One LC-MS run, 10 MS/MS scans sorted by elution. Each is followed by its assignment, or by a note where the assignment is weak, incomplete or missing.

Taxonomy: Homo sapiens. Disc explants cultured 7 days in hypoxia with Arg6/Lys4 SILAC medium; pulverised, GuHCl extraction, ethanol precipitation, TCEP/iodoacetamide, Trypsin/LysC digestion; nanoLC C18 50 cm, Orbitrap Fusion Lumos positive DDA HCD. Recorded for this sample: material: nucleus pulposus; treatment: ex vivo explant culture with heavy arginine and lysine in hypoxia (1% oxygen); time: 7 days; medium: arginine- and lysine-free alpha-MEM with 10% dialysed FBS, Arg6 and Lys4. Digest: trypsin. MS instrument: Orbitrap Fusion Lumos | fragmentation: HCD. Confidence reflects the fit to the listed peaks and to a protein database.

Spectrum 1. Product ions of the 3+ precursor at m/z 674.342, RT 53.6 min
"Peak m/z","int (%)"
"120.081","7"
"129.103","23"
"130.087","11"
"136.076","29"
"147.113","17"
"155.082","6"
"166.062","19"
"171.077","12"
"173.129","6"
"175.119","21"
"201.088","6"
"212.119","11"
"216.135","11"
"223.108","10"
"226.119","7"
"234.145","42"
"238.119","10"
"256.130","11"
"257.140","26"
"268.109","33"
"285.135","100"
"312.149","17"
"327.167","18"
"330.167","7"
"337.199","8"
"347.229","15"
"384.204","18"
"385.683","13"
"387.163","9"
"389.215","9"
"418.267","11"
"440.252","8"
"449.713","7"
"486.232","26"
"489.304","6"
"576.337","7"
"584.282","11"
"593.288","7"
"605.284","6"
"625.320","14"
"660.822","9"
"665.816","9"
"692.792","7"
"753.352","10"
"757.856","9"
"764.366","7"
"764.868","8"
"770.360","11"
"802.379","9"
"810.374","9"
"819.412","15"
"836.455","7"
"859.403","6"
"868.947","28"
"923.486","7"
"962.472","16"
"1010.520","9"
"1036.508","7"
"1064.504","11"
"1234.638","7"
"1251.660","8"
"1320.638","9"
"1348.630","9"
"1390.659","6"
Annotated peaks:
147.11	y1
234.15	y2
347.23	y3
418.27	y4
489.30	y5
576.34	y6
337.20	y7(2+)
836.46	y8
923.49	y9
1010.52	y10
1251.66	y12
819.41	y15(2+)
868.95	y16(2+)
625.32	y17(3+)
285.14	b2
384.20	b3
770.36	b6
385.68	b6(2+)
449.71	b7(2+)
593.29	b10(2+)
1348.63	b11
802.38	b14(2+)
129.10	y1-H2O
130.09	y1-NH3
216.14	y2-H2O
1234.64	y12-NH3
584.28	b10-H2O(2+)
665.82	b11-H2O(2+)
757.86	b13-H2O(2+)
257.14	a2
1320.64	a11
238.12	internal PSA-H2O
256.13	internal PSA
327.17	internal PSAA
387.16	internal DRN[Deamidated]
440.25	internal PSAAL
486.23	internal VDRN[Deamidated]
120.08	immonium F
136.08	immonium Y
Rank 1: FHVDRN[Deamidated]QLSSYPSAALSK (probable, 90%)
Calculated mass: 2020.0014 Da
Species: Homo sapiens
Measured neutral mass: 2020.004 Da

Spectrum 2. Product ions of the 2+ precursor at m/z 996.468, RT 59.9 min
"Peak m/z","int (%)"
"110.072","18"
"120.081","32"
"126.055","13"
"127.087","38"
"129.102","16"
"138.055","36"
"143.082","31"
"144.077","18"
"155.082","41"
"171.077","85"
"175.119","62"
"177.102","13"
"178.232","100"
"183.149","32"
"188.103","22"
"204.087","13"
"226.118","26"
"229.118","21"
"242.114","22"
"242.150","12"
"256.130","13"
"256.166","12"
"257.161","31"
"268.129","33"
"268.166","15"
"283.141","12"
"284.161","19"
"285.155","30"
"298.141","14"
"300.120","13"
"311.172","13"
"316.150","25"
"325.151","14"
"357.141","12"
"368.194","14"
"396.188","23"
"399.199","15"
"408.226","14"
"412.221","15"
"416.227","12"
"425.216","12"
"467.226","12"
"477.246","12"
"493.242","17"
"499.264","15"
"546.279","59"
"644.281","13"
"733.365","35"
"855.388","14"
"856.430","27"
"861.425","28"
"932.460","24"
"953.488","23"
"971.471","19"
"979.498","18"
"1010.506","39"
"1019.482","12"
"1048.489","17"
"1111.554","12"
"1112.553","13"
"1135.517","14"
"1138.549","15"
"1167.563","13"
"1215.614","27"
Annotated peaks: nothing assigned
Rank 1: no confident match
Measured neutral mass: 1990.921 Da

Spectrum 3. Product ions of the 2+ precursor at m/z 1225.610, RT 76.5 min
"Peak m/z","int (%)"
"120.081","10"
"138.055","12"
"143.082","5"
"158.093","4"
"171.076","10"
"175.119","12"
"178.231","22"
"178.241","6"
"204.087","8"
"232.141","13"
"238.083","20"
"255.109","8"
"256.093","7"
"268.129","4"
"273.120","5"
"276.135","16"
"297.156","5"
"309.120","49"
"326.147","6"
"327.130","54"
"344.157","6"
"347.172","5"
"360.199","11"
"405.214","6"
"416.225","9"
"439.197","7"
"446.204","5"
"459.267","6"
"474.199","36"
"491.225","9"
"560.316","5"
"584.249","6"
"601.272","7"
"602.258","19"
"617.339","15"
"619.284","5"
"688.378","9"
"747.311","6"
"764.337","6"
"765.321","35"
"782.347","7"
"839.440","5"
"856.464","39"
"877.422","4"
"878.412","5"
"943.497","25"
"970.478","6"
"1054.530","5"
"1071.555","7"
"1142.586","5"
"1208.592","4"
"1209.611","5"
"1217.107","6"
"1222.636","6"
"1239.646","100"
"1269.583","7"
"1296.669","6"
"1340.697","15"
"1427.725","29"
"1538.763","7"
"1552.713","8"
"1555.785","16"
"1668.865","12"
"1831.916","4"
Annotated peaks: nothing assigned
Rank 1: none found
Measured neutral mass: 2449.205 Da

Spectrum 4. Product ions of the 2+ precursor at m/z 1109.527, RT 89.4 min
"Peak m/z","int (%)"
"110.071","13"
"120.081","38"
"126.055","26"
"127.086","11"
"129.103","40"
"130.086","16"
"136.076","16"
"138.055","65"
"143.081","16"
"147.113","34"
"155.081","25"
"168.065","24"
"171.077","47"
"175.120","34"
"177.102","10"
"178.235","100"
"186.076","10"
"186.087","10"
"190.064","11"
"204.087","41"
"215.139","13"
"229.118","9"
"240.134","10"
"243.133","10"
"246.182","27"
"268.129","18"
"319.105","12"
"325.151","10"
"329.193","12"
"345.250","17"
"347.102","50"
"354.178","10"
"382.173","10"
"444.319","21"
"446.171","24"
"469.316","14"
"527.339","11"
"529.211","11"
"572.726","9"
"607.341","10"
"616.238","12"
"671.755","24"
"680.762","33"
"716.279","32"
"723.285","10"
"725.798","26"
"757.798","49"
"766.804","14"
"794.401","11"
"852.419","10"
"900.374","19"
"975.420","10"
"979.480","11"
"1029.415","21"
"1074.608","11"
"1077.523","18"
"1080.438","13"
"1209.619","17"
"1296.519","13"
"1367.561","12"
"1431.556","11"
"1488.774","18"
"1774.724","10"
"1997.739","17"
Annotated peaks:
147.11	y1
246.18	y2
345.25	y3
444.32	y4
1074.61	y10
1488.77	y14
347.10	b2
446.17	b3
900.37	b7
1029.42	b8
572.73	b9(2+)
616.24	b10(2+)
680.76	b11(2+)
1431.56	b12
716.28	b12(2+)
766.80	b13(2+)
1774.72	b15
129.10	y1-H2O
130.09	y1-NH3
529.21	b4-CH4SO
723.29	b6-CH4SO
1080.44	b9-CH4SO
1296.52	b11-CH4SO
671.76	b11-H2O(2+)
1367.56	b12-CH4SO
757.80	b13-H2O(2+)
319.11	a2
1077.52	precursor-CH4SO(2+)
110.07	immonium H
Rank 1: C[Carbamidomethyl]E[Carbamidomethyl]VM[Oxidation]HGIEDSEATLEVVVK (uncertain, 45%); alternatively [Carbamidomethyl]-C[Carbamidomethyl]EVM[Oxidation]HGIEDSEATLEVVVK (outside chance, 30%); alternatively anything else (outside chance, 25%)
Measured neutral mass: 2217.039 Da

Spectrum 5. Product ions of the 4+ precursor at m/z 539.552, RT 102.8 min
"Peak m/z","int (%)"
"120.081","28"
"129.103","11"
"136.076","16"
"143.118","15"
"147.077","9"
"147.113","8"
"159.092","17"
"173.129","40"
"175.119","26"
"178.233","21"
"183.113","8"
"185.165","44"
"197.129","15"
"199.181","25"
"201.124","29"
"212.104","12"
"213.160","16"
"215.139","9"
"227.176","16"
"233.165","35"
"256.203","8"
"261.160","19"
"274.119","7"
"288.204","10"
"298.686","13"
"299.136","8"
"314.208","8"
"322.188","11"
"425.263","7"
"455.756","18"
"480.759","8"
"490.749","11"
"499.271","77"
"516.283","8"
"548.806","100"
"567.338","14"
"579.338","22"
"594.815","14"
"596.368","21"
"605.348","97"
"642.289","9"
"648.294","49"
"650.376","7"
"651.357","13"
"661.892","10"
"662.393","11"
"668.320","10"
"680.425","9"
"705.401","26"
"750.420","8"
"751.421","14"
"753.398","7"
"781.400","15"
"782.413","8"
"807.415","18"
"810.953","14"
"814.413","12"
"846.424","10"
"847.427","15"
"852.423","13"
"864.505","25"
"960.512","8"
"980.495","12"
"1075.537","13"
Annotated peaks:
175.12	y1
596.37	y5
298.69	y5(2+)
455.76	y7(2+)
499.27	y8(2+)
548.81	y9(2+)
605.35	y10(2+)
661.89	y11(2+)
705.40	y12(2+)
810.95	y14(2+)
261.16	b2
579.34	y5-NH3
516.28	b5-H2O
814.41	b8-H2O
233.17	a2
173.13	internal SL-CO
183.11	internal SL-H2O
185.17	internal LV-CO
199.18	internal LL-CO
201.12	internal SL
212.10	internal PN
213.16	internal LV
227.18	internal LL
274.12	internal SW
299.14	internal PNS
314.21	internal SLL
120.08	immonium F
159.09	immonium W
662.39	y11(2+) M+1
Rank 1: FLATTPNSLLVSWQPPRAR with an M+1 precursor (secure, 99%)
Calculated mass: 2153.1746 Da
Species: Homo sapiens
Measured neutral mass: 2154.179 Da (M+1 peak)

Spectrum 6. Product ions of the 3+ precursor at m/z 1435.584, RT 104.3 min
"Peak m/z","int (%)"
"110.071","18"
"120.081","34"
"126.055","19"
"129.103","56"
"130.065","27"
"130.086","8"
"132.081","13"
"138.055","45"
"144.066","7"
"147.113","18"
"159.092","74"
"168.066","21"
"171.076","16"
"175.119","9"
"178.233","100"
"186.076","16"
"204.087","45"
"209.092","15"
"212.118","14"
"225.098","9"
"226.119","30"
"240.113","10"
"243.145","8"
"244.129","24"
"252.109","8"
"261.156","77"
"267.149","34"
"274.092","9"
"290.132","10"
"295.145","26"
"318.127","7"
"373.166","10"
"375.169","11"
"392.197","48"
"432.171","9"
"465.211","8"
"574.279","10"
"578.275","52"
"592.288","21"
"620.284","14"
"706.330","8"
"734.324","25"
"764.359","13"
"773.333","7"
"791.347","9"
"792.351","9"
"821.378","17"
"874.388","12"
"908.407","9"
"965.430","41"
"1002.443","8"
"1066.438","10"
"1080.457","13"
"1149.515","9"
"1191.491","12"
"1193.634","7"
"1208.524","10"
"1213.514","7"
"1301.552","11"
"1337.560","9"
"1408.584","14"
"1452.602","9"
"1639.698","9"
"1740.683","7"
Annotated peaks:
147.11	y1
261.16	y2
392.20	y3
578.28	y4
764.36	y5
821.38	y6
908.41	y7
965.43	y8
1080.46	y9
1208.52	y10
1337.56	y11
1408.58	y12
295.15	b2
620.28	b5
734.32	b6
791.35	b7
1066.44	b9
1213.51	b10
129.10	y1-H2O
130.09	y1-NH3
243.15	y2-H2O
244.13	y2-NH3
375.17	y3-NH3
1191.49	y10-NH3
465.21	b4-H2O
773.33	b7-H2O
874.39	b8-CH4SO
1002.44	b9-CH4SO
1149.52	b10-CH4SO
267.15	a2
592.29	a5
706.33	a6
225.10	internal SH
252.11	internal HN
290.13	internal WM-CO
318.13	internal WM
373.17	internal WW
432.17	internal WMN
110.07	immonium H
120.08	immonium F
159.09	immonium W
792.35	b7 M+1
Rank 1: FFTSHNGM[Oxidation]QFSTWDNDNDKFEGNC[Carbamidomethyl]AEQDGSGWWMNK with an M+1 precursor (probable, 90%)
Calculated mass: 4302.7167 Da
Species: Homo sapiens
Measured neutral mass: 4303.730 Da (M+1 peak)

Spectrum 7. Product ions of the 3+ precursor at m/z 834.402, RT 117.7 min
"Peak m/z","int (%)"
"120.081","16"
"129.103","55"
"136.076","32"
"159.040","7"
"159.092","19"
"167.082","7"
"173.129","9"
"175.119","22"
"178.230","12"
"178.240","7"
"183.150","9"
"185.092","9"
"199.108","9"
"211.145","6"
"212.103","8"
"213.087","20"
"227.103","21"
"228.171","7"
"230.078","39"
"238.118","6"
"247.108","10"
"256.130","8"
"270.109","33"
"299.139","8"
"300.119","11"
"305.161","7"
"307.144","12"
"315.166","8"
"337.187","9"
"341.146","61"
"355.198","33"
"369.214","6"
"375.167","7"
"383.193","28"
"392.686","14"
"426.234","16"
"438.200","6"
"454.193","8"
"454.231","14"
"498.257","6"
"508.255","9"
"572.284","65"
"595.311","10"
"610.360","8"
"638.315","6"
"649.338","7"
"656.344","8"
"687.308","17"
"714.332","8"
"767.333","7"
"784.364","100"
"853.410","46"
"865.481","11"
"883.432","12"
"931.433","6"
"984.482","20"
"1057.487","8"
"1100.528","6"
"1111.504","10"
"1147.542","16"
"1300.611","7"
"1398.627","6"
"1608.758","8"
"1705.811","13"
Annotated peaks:
307.14	y2
649.34	y5
1111.50	y9
1398.63	y12
1608.76	y14
1705.81	y15
853.41	y15(2+)
159.04	b1
230.08	b2
129.10	y1-H2O
438.20	y7-H2O(2+)
315.17	a3
120.08	immonium F
Rank 1: [Carbamyl]-DAIPENLPPLTADFAEDKDVC[Carbamidomethyl]K (uncertain, 40%); alternatively anything else (uncertain, 60%)
Measured neutral mass: 2500.184 Da

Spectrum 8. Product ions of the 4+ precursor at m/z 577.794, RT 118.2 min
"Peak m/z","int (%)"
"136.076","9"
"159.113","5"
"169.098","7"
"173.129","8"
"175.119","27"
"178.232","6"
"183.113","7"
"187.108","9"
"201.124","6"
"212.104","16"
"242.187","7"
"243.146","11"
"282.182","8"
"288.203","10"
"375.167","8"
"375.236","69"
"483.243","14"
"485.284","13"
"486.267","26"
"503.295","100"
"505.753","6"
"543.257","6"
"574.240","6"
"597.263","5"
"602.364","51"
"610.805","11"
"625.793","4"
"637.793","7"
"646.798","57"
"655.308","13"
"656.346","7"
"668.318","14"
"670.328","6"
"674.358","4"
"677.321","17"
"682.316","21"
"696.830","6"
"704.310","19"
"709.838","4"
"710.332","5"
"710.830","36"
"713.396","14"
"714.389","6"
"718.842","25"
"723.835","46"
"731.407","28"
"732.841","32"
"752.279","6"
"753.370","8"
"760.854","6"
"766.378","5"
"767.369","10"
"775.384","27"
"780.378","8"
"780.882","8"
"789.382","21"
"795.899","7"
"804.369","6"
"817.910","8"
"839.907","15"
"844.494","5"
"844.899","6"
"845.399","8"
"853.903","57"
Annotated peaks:
175.12	y1
288.20	y2
375.24	y3
503.30	y4
602.36	y5
731.41	y6
844.49	y7
677.32	y12(2+)
817.91	y15(2+)
187.11	b2
674.36	b6
485.28	y4-H2O
486.27	y4-NH3
243.15	y4-H2O(2+)
713.40	y6-H2O
668.32	y12-H2O(2+)
169.10	b2-H2O
282.18	b3-H2O
656.35	b6-H2O
159.11	a2
173.13	internal SL-CO
183.11	internal SL-H2O
201.12	internal SL
212.10	internal PN
375.17	internal PNY
543.26	internal PNYPA
136.08	immonium Y
Rank 1: VSLPNYPAIPSDATLEVQSLR + a calcium ion in place of two protons (+37.947 Da) (site open) (probable, 90%)
Species: Homo sapiens
Measured neutral mass: 2307.147 Da

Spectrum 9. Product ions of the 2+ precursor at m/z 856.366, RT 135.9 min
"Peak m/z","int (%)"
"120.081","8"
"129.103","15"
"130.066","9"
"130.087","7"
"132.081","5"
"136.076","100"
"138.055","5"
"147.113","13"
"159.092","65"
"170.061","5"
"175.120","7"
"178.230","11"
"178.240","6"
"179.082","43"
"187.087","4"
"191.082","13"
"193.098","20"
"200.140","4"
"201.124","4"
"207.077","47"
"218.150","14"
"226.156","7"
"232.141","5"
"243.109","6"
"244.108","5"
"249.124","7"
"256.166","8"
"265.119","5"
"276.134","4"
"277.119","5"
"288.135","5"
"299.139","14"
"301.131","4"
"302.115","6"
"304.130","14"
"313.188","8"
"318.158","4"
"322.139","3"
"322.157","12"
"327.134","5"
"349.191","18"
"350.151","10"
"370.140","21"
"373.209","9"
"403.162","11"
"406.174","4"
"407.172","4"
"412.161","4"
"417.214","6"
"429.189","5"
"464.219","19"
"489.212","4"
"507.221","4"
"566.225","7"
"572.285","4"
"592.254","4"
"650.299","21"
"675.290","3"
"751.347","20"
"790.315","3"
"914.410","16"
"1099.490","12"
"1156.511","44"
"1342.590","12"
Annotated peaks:
147.11	y1
218.15	y2
349.19	y3
464.22	y4
650.30	y5
751.35	y6
914.41	y7
1099.49	y9
1156.51	y10
1342.59	y11
207.08	b1
370.14	b2
129.10	y1-H2O
130.09	y1-NH3
200.14	y2-H2O
201.12	y2-NH3
179.08	a1
243.11	internal GGQ
244.11	internal WG
265.12	internal YT
288.14	internal TW
301.13	internal WGG
302.12	internal WD
322.16	internal YW-CO
350.15	internal YW
403.16	internal TWD
406.17	internal GGQY
407.17	internal YWG
429.19	internal WGGQ
566.23	internal YTWD
136.08	immonium Y
159.09	immonium W
Rank 1: [Carbamyl]-YYWGGQYTWDMAK (probable, 90%)
Calculated mass: 1710.7137 Da
Species: Homo sapiens
Measured neutral mass: 1710.717 Da

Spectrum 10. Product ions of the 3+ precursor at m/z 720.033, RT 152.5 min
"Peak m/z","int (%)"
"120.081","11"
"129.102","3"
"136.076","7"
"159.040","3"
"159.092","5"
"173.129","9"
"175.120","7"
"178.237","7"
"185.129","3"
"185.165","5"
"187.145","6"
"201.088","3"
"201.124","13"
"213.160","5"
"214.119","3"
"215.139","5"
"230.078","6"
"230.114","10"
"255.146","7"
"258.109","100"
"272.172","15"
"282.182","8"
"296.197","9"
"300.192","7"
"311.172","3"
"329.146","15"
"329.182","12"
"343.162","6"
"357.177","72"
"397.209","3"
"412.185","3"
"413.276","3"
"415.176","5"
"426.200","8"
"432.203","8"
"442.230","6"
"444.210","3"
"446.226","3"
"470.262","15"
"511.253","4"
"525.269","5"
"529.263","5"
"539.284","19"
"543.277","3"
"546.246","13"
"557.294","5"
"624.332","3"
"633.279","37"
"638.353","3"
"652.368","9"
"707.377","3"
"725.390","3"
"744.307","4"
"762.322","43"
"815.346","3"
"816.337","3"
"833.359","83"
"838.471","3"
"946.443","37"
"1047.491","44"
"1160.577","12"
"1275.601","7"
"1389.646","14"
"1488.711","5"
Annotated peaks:
175.12	y1
272.17	y2
432.20	y3
546.25	y4
633.28	y5
762.32	y6
833.36	y7
946.44	y8
1047.49	y9
1160.58	y10
1275.60	y11
1389.65	y12
1488.71	y13
159.04	b1
258.11	b2
357.18	b3
470.26	b4
557.29	b5
255.15	y2-NH3
415.18	y3-NH3
744.31	y6-H2O
815.35	y7-H2O
816.34	y7-NH3
539.28	b5-H2O
652.37	b6-H2O
230.11	a2
329.18	a3
173.13	internal LS-CO
185.13	internal IA
185.17	internal VL-CO
187.15	internal LT-CO
201.09	internal AE
201.12	internal LS
213.16	internal VL
214.12	internal VN
215.14	internal LT
230.08	internal ND
282.18	internal VLS-H2O
300.19	internal VLS
329.15	internal VND
343.16	internal NDL
413.28	internal VLSI
442.23	internal IVND
444.21	internal NDLT
Rank 1: [Carbamyl]-DVVLSIVNDLTIAESNC[Carbamidomethyl]PR (probable, 90%)
Calculated mass: 2157.0736 Da
Species: Homo sapiens
Measured neutral mass: 2157.077 Da